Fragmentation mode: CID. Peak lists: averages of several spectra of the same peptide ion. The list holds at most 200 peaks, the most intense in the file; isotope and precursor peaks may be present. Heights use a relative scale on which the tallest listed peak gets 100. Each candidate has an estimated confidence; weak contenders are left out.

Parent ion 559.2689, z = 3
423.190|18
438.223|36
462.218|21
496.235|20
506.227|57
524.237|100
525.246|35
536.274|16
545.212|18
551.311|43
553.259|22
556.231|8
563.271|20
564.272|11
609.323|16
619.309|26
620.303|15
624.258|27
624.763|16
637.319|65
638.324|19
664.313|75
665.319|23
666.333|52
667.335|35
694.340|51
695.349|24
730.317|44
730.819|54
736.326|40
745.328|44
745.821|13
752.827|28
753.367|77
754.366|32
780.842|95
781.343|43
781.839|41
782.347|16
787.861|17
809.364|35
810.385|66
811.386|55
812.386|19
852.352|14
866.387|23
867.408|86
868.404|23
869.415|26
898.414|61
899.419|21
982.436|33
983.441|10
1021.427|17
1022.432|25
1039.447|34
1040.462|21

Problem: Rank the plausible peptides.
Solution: VHADTLGDGGSDLYQK
Posterior probability: 98%

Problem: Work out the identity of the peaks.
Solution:
- y3+, 438.223
- y4+, 551.311
- y5+, 666.333
- y6+, 753.367
- y7+, 810.385
- y8+, 867.408
- y9+, 982.436
- y10+, 1039.447
- b4+, 423.190
- b5+, 524.237
- b6+, 637.319
- b7+, 694.340
- b8+, 809.364
- b9+, 866.387
- y10-H2O+, 1021.427
- y10-NH3+, 1022.432
- b5-H2O+, 506.227
- b6-H2O+, 619.309
- a5+, 496.235
- a6+, 609.323
- p-H2O+++, 553.259
- b5+ isotope, 525.246
- b6-H2O+ isotope, 620.303
- b6+ isotope, 638.324
- y5+ isotope, 667.335
- b7+ isotope, 695.349
- y6+ isotope, 754.366
- y7+ isotope, 811.386
- y7+ 2nd isotope, 812.386
- y8+ isotope, 868.404
- y9+ isotope, 983.441
- y10+ isotope, 1040.462

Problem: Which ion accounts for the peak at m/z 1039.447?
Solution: mz=1039.447; ion=y10+; description=the last 10 residues (GDGGSDLYQK), charge 1+

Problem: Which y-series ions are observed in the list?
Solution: y3, y4, y5, y6, y7, y8, y9 and y10.

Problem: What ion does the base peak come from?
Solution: What appears at m/z 524.237 is b5+, namely the first 5 residues (VHADT), charge 1+.

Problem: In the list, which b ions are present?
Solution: b4, b5, b6, b7, b8 and b9.